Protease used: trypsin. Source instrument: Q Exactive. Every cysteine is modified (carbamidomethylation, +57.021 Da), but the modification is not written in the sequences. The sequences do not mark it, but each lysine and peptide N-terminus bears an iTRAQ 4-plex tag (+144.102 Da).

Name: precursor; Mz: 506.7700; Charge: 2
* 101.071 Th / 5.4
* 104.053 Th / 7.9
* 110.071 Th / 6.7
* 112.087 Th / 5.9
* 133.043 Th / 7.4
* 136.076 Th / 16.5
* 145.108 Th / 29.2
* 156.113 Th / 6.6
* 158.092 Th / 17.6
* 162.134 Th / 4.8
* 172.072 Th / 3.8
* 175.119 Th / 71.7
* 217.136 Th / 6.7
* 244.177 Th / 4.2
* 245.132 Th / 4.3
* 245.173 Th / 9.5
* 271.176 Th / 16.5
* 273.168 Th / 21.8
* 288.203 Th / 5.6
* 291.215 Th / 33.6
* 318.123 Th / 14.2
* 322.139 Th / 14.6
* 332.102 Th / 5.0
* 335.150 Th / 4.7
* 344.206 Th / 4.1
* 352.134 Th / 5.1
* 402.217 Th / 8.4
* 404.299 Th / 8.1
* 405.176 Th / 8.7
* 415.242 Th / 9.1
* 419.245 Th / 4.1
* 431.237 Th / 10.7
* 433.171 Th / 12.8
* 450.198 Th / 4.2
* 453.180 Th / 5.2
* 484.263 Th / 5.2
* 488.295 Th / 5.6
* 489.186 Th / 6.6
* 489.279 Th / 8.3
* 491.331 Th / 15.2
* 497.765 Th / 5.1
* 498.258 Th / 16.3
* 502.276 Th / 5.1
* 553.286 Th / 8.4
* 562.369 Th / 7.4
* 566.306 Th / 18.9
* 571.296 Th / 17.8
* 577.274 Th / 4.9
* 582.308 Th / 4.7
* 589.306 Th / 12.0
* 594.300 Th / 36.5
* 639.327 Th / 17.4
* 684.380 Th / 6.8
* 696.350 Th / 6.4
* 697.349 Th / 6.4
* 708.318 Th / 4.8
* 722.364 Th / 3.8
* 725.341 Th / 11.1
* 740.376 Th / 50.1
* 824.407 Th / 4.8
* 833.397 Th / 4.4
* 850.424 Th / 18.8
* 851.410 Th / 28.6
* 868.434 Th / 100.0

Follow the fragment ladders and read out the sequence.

Neutral mass 1011.525 Da (precursor m/z 506.7700, 2+).

The y ions, taken from the C-terminus, build up from water plus a proton (19.018):
y1 175.119: +156.101 = R
y2 288.203: +113.084 = L/I
y3 419.245: +131.042 = M
y4 582.308: +163.063 = Y
y5 639.327: +57.019 = G
y6 740.376: +101.049 = T
MH+ exceeds the last y ion by 272.16, corresponding to Q with the terminal +144.10

Reading the b ions from the N-terminus, with a proton (1.007) as the start:
b1 273.168: +272.161 = Q with the terminal +144.10
b3 431.237: +158.069 = a gap consistent with A + S, or G + T
b4 594.300: +163.063 = Y
b5 725.341: +131.041 = M
Subtracting water and the last b ion from MH+: 269.18 = a gap consistent with L/I + R

Assigned peptide QTGYMLR, theoretical mass 1011.529 Da. Telling L from I takes more than these masses.

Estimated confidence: 99%
Fragment assignments: y1 at 175.119, y6 at 740.376, b4 at 594.300, tag ion at 145.108, b1 at 273.168, a4 at 566.306, y1-NH3 at 158.092, y5 at 639.327, y2-NH3 at 271.176, immonium Y at 136.076, prec-NH3++ at 498.258, int TGY at 322.139, b5 at 725.341, b3 at 431.237, a1 at 245.173, y3-NH3 at 402.217, immonium M at 104.053, int ML-CO at 217.136, a5 at 697.349, immonium R-NH3 at 112.087, y2 at 288.203, immonium Q at 101.071, int TGYM at 453.180, int GYM at 352.134, prec-H2O++ at 497.765, b4-NH3 at 577.274, b5-NH3 at 708.318, y4 at 582.308, int ML at 245.132, y3 at 419.245, y6-H2O at 722.364